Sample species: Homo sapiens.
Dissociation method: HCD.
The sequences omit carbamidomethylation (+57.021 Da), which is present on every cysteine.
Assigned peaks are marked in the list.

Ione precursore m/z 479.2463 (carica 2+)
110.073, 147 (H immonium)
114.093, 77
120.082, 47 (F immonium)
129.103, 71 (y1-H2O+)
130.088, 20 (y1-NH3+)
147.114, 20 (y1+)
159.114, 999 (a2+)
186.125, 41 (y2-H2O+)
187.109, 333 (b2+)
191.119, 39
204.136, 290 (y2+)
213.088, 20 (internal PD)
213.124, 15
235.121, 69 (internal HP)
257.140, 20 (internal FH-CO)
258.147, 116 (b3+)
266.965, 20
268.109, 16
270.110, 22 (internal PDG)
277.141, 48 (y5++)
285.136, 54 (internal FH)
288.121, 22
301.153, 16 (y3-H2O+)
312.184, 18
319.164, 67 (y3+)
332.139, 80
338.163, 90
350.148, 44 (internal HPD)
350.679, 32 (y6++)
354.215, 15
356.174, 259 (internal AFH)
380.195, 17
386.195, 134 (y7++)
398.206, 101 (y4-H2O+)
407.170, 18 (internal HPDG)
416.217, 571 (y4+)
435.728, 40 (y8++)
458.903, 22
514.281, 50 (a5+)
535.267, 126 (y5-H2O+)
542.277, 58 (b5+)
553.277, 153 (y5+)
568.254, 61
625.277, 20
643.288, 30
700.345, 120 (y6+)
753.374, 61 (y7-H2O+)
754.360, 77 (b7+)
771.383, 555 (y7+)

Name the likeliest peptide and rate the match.
SVAFHPDGK
Probability correct: 0.99
Close rivals: n/a

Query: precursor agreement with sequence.
The calculated m/z equals 479.2431; accordingly, the error equals +6.7 ppm.